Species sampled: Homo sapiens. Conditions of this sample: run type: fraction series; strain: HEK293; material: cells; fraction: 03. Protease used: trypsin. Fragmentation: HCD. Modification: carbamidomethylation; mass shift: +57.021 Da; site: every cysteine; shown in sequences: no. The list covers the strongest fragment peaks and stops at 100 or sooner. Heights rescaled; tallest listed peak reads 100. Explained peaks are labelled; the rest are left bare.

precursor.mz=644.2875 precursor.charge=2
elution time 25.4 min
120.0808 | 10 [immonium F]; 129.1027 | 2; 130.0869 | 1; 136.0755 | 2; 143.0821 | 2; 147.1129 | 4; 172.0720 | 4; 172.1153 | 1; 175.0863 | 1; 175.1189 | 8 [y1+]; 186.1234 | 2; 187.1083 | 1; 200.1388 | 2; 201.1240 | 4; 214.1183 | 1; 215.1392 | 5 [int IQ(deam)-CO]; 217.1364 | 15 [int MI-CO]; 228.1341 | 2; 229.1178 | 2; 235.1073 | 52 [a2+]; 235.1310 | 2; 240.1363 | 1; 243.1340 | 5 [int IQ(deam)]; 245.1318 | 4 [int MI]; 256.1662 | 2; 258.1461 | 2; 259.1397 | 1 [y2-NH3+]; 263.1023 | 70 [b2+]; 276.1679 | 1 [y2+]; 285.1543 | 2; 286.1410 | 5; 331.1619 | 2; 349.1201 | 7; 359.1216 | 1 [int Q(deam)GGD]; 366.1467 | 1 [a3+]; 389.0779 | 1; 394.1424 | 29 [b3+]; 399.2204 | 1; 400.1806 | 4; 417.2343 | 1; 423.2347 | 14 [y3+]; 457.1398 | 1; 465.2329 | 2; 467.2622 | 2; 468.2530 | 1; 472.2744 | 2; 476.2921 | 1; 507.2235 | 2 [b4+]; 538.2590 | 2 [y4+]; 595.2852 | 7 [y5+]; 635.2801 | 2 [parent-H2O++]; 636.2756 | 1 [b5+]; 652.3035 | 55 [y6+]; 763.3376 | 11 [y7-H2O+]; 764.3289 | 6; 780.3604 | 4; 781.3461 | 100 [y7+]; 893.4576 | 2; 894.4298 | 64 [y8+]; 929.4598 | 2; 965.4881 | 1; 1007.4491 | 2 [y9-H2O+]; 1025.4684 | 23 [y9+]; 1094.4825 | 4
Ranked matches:
1. DFMIQ(deam)GGDFTR (very high)
Modified residues: deamidation on Q5
Chemical formula: C56H82N14O19S
Monoisotopic mass: 1286.5601 Da
Precursor error: +0.2 ppm
Protein: Peptidyl-prolyl cis-trans isomerase B (PPIB, P23284)
Organism: Homo sapiens
Precursor neutral mass: 1286.560 Da